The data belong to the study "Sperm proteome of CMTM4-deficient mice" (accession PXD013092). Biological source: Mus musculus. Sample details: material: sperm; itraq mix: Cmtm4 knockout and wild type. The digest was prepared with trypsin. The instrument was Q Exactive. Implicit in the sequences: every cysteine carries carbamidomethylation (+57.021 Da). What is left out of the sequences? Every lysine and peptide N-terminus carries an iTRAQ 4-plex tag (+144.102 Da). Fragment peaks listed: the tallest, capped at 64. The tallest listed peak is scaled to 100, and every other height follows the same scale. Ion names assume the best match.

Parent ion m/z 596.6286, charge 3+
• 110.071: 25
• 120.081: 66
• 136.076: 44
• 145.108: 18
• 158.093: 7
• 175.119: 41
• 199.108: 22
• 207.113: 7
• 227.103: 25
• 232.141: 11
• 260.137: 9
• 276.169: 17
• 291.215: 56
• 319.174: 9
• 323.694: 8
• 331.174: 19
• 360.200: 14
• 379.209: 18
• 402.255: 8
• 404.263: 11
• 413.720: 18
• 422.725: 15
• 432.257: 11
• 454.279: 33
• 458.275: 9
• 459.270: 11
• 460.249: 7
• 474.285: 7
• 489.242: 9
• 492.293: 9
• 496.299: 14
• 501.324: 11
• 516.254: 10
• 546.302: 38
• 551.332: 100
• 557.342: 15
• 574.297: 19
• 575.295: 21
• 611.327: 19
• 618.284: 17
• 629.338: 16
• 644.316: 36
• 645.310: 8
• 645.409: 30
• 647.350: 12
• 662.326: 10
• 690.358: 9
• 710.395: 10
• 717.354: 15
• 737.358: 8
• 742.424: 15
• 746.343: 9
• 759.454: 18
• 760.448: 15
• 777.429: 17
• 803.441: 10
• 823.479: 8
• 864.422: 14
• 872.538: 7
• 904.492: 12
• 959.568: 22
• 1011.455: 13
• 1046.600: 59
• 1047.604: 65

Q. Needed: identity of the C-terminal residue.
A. Lysine, i.e. K.

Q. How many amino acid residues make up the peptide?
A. The peptide has 13 residues.

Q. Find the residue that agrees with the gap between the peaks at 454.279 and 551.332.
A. The difference is 97.053, which corresponds to proline (P), residue mass 97.053.

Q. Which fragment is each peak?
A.
| m/z | ion |
|---|---|
| 291.215 | y1 |
| 454.279 | y2 |
| 551.332 | y3 |
| 276.169 | y3^2 |
| 777.429 | y5 |
| 260.137 | b1 |
| 331.174 | b2 |
| 575.295 | b4 |
| 662.326 | b5 |
| 1011.455 | b8 |
| 644.316 | b5-H2O |
| 232.141 | a1 |
| 120.081 | immonium F |
| 136.076 | immonium Y |
| 145.108 | tag ion |

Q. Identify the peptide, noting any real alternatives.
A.
1. DAPFSFSDPEPYK [99%]